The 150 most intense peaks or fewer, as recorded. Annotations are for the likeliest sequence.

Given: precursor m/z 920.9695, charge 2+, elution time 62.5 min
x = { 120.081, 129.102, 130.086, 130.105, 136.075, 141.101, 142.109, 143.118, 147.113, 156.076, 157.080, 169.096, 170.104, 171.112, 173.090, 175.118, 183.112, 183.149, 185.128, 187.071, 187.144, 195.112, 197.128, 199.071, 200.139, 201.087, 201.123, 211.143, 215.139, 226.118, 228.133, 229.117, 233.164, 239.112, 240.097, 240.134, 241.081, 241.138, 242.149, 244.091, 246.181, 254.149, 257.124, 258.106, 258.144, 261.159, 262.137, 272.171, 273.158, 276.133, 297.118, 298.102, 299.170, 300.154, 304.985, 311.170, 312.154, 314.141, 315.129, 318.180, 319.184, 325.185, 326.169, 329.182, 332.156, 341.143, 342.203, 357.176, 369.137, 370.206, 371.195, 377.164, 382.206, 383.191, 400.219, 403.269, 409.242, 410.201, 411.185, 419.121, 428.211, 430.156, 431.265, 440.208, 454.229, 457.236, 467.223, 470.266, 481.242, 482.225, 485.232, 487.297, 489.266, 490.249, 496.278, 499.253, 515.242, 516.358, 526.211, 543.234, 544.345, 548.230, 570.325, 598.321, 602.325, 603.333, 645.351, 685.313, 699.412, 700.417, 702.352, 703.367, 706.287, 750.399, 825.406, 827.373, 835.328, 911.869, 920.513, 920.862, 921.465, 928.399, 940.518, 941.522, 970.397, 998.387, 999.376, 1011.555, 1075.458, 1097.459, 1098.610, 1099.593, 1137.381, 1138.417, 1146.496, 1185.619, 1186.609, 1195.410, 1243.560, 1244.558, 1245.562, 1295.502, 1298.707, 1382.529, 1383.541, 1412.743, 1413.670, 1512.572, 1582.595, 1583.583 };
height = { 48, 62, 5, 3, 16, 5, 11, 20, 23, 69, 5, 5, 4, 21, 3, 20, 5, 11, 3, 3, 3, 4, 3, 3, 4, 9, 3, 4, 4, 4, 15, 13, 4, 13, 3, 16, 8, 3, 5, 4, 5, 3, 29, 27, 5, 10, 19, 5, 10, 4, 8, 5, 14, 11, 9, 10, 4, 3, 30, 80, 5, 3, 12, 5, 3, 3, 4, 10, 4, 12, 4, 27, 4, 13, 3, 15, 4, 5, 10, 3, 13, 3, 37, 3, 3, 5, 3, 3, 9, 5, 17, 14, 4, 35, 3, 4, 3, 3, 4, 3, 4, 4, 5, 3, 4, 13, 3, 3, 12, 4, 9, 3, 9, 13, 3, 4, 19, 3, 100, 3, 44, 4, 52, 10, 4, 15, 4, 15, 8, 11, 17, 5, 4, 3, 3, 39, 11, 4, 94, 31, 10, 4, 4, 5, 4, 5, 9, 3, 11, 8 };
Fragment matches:
y8 940.518
y11 1185.619
y1 175.118
y9 1011.555
y4 487.297
b2 229.117
b3 300.154
y8 M+1 941.522
b4-H2O 411.185
y13 1412.743
y12 1298.707
y5 602.325
b5-NH3 526.211
a2 201.123
b5 543.234
y4-NH3 470.266
a5 515.242
Proposed sequence: IDAENLSSAPQLDQALR 90%
Precursor error: -4.5 ppm; Backbone bonds with an ion: 10 of 16; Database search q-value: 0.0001; Taxon: Mus musculus; Neutral mass: 1839.924 Da; Order taken from the database: I1-D2, P10-L12, Q14-L16

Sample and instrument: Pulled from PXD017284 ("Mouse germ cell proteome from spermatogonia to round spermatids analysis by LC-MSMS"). The sample was obtained from Mus musculus. Proteomic profiling of mouse male germ cells isolated at nine sub-stages of spermatogenesis, from spermatogonia through meiosis to round spermatids. Each sample's peptides were split into five high-pH fractions and each fraction was analysed three times. Recorded for this sample: material: male germ cells; fraction: fraction 1. Proteolysis was carried out with trypsin. Instrument: Q Exactive HF; fragmentation: HCD.